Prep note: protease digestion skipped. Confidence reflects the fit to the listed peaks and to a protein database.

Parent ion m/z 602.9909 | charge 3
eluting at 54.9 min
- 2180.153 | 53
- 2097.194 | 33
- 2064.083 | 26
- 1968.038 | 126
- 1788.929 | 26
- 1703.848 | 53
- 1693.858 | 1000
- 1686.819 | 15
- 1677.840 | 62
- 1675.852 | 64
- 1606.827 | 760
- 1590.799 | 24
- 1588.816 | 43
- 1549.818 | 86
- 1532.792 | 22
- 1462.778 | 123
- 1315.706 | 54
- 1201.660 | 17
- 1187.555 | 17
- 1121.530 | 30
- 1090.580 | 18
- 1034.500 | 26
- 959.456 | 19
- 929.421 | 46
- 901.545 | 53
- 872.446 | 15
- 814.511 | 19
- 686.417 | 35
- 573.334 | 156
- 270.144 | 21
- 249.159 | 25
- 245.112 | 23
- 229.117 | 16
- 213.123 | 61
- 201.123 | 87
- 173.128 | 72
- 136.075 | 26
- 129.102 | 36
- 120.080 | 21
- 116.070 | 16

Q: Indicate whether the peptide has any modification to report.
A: Modifications to report: none.

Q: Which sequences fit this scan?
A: LSGSFNNWSKLPLTRS
How sure: 99%
Competing matches: nothing close

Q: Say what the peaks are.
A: 120.080: imm. F, 173.128: a2, 201.123: b2, 573.334: y5, 686.417: y6, 814.511: y7, 901.545: y8, 1121.530: b10, 1201.660: y10, 1315.706: y11, 1462.778: y12, 1532.792: y13-NH3, 1549.818: y13, 1588.816: y14-H2O, 1606.827: y14, 1675.852: y15-H2O, 1693.858: y15

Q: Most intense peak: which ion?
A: Identity of m/z 1693.858: y15 - the last 15 residues (SGSFNNWSKLPLTRS), charge 1+.